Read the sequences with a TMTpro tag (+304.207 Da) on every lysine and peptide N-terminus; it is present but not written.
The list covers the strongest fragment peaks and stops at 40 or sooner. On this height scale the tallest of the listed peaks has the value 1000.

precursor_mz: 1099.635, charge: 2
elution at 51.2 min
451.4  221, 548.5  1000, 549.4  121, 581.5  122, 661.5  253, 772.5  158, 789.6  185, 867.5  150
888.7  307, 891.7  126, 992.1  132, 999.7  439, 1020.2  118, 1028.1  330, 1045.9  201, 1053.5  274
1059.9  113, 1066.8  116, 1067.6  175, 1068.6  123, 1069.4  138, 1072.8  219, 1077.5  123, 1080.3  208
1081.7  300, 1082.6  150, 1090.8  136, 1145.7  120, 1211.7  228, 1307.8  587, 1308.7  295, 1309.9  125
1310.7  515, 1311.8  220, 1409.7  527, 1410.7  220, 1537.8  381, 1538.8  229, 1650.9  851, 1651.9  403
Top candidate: YIATNGESAVVQLPK, firm
Elemental formula: C87[13C]14H166N20[15N]4O29
Calculated mass: 2197.2604 Da
Bond coverage: 9 of 14
Protein match: Eukaryotic translation initiation factor 2A (EIF2A, Q9BY44)
Specificity: one end was not made by the enzyme
Residues whose order the peaks leave open: Y1-I2, A3-N5, G6-E7, S8-A9
Fragment ions:
y2+: 548.5
b13+: 1650.9
b11+: 1409.7
b10+: 1310.7
b13+ M+1: 1651.9
b12+: 1537.8
y5+: 888.7
b7+: 1053.5
y3+: 661.5
b12+ M+1: 1538.8
b9+: 1211.7
y1+: 451.4
b10+ M+1: 1311.8
b11+ M+1: 1410.7
y4+: 789.6
y4-NH3+: 772.5
b5+: 867.5
precursor-H2O++: 1090.8
b2+: 581.5
y2+ M+1: 549.4
y8+: 1145.7

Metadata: The sample is from Homo sapiens. Experimental condition: strain: HEK293T; material: cultured cells; extract: AHA-labelled newly synthesized proteins, streptavidin enrichment. Digestion: trypsin. Tandem mass spectra were obtained on Orbitrap Fusion Lumos by means of CID fragmentation. Fragment tolerance: 0.5 m/z.